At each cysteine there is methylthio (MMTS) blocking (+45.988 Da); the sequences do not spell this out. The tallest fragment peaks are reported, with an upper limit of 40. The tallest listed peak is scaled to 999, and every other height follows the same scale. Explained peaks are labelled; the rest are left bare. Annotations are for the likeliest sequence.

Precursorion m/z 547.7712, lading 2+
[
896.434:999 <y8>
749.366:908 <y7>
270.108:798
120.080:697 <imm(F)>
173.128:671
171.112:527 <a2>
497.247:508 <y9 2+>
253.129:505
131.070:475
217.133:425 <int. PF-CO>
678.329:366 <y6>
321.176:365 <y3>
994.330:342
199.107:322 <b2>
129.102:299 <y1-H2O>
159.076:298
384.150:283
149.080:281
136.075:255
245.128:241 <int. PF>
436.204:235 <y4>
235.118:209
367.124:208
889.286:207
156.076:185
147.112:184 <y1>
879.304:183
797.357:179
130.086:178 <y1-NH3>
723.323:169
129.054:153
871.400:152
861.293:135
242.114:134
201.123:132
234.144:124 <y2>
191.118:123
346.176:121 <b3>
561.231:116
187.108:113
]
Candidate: TPFAEIDSSK (confident)
PTMs: none
Bonds covered: 8 of 9
Taxon: Marchantia polymorpha
Precursor neutral mass: 1093.528 Da
Order taken from the database: E5-I6

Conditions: The origin of the sample is Marchantia polymorpha. Proteolysis: trypsin. Which instrument and fragmentation? Orbitrap Exploris 480 and HCD.